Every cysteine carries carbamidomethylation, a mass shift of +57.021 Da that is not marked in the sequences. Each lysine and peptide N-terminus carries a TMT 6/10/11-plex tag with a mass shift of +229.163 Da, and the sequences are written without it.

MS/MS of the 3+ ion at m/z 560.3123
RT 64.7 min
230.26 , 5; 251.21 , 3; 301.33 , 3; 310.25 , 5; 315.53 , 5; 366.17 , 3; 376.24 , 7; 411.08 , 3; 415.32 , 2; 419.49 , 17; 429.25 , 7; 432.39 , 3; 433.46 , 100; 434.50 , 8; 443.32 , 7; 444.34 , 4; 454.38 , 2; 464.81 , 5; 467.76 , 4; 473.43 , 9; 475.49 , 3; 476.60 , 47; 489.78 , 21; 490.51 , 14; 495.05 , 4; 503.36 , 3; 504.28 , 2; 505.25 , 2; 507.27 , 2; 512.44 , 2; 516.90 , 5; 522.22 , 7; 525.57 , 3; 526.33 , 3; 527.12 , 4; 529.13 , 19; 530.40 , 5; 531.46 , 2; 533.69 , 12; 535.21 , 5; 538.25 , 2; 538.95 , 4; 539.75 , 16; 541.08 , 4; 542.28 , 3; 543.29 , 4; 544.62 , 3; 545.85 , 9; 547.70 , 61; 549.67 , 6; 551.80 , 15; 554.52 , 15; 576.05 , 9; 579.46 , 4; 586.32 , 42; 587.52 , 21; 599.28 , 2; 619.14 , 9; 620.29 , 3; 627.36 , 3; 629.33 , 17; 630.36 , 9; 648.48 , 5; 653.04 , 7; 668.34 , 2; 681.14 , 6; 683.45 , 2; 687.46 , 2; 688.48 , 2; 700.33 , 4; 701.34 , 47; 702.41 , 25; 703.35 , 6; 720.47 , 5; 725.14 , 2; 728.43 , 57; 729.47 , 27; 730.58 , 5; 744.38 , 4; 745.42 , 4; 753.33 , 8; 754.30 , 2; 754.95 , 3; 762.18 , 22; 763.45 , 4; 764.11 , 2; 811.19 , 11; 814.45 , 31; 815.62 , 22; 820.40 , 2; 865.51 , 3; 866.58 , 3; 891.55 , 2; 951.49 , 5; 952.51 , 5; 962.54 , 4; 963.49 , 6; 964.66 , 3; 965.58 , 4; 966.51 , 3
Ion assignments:
y6+	586.32
y7+ +D	701.34
y8+ +L	814.45
y9+ +H	951.49
y9++	476.60
y11++ +WV	619.14
b2+ +NV	443.32
b3+ +W	629.33
b4+ +V	728.43
b5+ +H	865.51
b5++	433.46
b6++ +L	489.78
b7++ +D	547.70
b8++ +G	576.05
precursor-H2O+++	554.52
y6+ isotope	587.52
b3+ isotope	630.36
b4+ isotope	729.47
ID: NVWVHLDGPGVTR
Chance of being right: 99%
Lower-ranked matches: none in contention
Modified residues: only the fixed ones
Molecular formula: C73[13C]4H120N21[15N]O20
Precursor mass error: -0.2 ppm
Explained intensity: 53%
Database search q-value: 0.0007
Protein match: Coagulation factor XIII A chain (F13A1, P00488)

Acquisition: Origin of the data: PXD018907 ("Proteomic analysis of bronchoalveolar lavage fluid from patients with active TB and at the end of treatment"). Sample origin: Homo sapiens. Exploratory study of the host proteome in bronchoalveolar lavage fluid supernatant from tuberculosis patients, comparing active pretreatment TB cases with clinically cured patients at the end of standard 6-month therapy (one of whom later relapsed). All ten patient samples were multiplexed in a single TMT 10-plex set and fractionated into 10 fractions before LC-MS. The protease used was trypsin. Instrument used: Orbitrap Fusion Lumos. Fragmentation used: CID. Fragment masses are of low resolution, good to about 0.5 m/z.